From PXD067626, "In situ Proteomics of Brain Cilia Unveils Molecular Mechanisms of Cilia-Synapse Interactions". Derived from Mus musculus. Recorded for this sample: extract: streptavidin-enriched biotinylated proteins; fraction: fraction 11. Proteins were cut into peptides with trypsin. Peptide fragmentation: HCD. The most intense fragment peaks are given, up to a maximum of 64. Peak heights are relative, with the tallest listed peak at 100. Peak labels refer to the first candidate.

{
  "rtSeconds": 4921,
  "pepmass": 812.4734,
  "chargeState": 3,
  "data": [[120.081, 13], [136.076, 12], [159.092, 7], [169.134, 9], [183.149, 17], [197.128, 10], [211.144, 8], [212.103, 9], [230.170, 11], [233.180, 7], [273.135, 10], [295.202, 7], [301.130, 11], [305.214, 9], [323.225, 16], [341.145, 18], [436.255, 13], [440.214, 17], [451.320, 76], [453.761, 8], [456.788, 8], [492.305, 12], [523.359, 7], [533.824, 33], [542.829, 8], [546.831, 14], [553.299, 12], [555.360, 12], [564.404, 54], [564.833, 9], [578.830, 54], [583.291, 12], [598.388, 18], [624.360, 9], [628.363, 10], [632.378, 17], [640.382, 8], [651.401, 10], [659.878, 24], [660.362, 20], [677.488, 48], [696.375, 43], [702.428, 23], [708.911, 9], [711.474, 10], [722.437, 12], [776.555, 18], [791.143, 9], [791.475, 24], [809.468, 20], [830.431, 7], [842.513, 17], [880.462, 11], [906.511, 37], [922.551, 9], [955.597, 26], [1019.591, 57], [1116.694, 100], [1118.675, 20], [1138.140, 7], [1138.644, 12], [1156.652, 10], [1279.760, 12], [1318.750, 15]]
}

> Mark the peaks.
| m/z | ion |
|---|---|
| 451.32 | y1 |
| 564.40 | y2 |
| 677.49 | y3 |
| 776.56 | y4 |
| 1116.69 | y7 |
| 1279.76 | y8 |
| 640.38 | y8 2+ |
| 708.91 | y9 2+ |
| 436.26 | b1 |
| 583.29 | b2 |
| 696.38 | b3 |
| 906.51 | b5 |
| 1019.59 | b6 |
| 1156.65 | b7 |
| 578.83 | b7 2+ |
| 660.36 | b8 2+ |
| 830.43 | b11 2+ |
| 632.38 | b3-CH4SO |
| 842.51 | b5-CH4SO |
| 955.60 | b6-CH4SO |
| 1138.64 | b7-H2O |
| 791.14 | precursor-CH4SO 3+ |
| 183.15 | internal-LP-CO |
| 211.14 | internal-LP |
| 212.10 | internal-PN |
| 273.14 | internal-HY-CO |
| 301.13 | internal-HY |
| 341.15 | internal-PNE |
| 440.21 | internal-PNEV |
| 553.30 | internal-PNEVI |
| 136.08 | immonium Y |
| 305.21 | cleaved tag |
| 791.48 | precursor-CH4SO 3+ M+1 |

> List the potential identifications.
[TMTpro]-MM[Oxidation]LPIIHYPNEVIIK[TMTpro] [0.90]; or [TMTpro]-M[Oxidation]MLPIIHYPNEVIIK[TMTpro] [0.10]
The site of the modification is ambiguous.